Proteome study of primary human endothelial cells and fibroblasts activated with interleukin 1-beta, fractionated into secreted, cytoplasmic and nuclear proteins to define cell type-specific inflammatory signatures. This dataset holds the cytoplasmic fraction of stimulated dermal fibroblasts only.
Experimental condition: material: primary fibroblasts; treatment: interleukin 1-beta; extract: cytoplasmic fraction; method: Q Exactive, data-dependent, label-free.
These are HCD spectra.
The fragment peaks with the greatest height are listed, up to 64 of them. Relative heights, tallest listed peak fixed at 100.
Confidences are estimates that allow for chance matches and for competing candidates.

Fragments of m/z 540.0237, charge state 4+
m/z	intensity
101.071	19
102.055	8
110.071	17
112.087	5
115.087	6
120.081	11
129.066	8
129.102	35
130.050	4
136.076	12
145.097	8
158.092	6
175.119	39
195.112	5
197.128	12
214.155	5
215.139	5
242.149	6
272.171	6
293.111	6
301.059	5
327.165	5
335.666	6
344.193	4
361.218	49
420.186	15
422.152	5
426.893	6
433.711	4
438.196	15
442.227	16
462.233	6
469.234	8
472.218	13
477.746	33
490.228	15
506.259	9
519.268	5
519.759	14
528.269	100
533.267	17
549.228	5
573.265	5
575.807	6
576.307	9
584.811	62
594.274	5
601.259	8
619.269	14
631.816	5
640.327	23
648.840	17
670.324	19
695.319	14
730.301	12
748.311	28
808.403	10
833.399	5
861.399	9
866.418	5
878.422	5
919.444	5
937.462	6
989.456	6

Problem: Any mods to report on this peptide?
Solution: Yes, list cyclisation to pyroglutamate on the N-terminus.

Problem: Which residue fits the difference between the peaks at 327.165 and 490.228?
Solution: The peaks are 163.063 apart, matching tyrosine (Y) with residue mass 163.063.

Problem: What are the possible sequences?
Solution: (-17.03)-QSKYEELQITAGRHGDSVR
Probability: 99%
Not ruled out: none in contention

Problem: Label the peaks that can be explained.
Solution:
101.071 imm(Q)
102.055 imm(E)
110.071 imm(H)
112.087 imm(R-NH3)
129.066 internal-AG
136.076 imm(Y)
158.092 y(1)-NH3
175.119 y(1)
197.128 internal-IT-H2O
214.155 internal-LQ-CO
215.139 internal-IT
242.149 internal-LQ
293.111 internal-YE
327.165 b(3)
335.666 y(6)^2
344.193 y(3)-NH3
361.218 y(3)
422.152 internal-YEE
433.711 y(8)-NH3^2
442.227 y(8)^2
462.233 a(4)
469.234 y(9)-NH3^2
472.218 b(4)-H2O
477.746 y(9)^2
490.228 b(4)
519.268 y(10)-H2O^2
519.759 y(10)-NH3^2
528.269 y(10)^2
533.267 y(5)
575.807 y(11)-H2O^2
576.307 y(11)-H2O^2 13C
584.811 y(11)^2
601.259 b(5)-H2O
619.269 b(5)
640.327 y(12)-NH3^2
648.840 y(12)^2
670.324 y(6)
730.301 b(6)-H2O
748.311 b(6)
833.399 a(7)
861.399 b(7)
866.418 y(8)-NH3
937.462 y(9)-NH3
989.456 b(8)

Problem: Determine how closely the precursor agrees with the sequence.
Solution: Error in ppm: +2.2 (calculated m/z 540.0225).